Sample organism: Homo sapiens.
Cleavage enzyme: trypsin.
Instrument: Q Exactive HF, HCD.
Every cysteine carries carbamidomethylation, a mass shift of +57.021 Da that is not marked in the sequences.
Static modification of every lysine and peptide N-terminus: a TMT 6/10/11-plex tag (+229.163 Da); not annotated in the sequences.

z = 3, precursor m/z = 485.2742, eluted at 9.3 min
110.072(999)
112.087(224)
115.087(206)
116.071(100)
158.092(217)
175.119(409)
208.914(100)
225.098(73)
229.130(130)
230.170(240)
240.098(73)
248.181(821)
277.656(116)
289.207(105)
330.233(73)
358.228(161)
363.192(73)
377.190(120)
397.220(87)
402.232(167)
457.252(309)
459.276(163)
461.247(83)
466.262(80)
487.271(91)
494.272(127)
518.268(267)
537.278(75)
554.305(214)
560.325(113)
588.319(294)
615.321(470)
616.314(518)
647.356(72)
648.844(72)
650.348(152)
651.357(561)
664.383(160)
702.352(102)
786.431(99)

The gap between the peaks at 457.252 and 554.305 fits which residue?
Gap 97.053: proline (P), residue mass 97.053.

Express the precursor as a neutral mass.
1452.801 Da, calculated as (m/z − 1.00728) × 3.

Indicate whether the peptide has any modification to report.
No, none.

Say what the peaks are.
175.119 -> y1+ +R, 457.252 -> y5+, 229.130 -> y5++, 554.305 -> y6+ +P, 277.656 -> y6++, 651.357 -> y7+ +P, 358.228 -> b1+ +Q, 459.276 -> b2+ +T, 560.325 -> b3+ +T, 647.356 -> b4+ +S, 402.232 -> b5++ +R, 158.092 -> y1-NH3+, 537.278 -> y6-NH3+, 786.431 -> b5-NH3+, 330.233 -> a1+, 112.087 -> immonium R-NH3, 230.170 -> tag ion

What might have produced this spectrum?
QTTSRPPPAGGR
Match confidence: 0.99
Could also be: nothing close

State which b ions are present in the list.
b1, b2, b3, b4 and b5.